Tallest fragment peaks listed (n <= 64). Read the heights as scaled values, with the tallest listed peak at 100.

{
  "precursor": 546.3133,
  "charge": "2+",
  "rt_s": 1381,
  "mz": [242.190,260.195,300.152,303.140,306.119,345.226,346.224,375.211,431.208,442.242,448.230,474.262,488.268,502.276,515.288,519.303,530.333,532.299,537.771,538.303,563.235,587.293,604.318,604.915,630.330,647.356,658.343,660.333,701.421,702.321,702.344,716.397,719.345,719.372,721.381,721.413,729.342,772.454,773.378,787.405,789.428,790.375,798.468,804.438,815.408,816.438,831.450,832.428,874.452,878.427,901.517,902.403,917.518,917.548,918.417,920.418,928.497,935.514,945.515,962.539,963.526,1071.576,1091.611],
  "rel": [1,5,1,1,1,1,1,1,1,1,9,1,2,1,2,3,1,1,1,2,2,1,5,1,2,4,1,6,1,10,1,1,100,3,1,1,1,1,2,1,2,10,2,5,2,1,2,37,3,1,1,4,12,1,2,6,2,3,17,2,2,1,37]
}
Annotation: 719.345: b7; 832.428: b8; 1091.611: precursor; 945.515: b9; 917.518: y9-H2O; 702.321: b7-NH3; 448.230: b4; 604.318: b6; 804.438: a8; 260.195: y2; 935.514: y9; 928.497: b9-NH3; 815.408: b8-NH3; 587.293: b6-NH3; 431.208: b4-NH3; 701.421: y7; 772.454: y8; 303.140: b2-NH3
Candidate sequences:
1) RYAGVGDIIK, probability 0.99
PTMs: none
Chemical formula: C49H82N14O14
Theoretical neutral mass: 1090.6135 Da
Share of listed intensity explained: 73%
Bond coverage: 8 of 9
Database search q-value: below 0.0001
Protein's organism: Escherichia coli
Neutral mass: 1090.612 Da

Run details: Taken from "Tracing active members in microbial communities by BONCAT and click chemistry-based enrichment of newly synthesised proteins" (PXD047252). Species in the dataset: Saccharomyces cerevisiae and Escherichia coli str. K-12 substr. W3110. Conditions of this sample: extract: newly synthesised protein eluate (amino acid-blocked streptavidin beads). The protein sample was treated with trypsin for digestion. Run on Bruker Daltonics timsTOF series.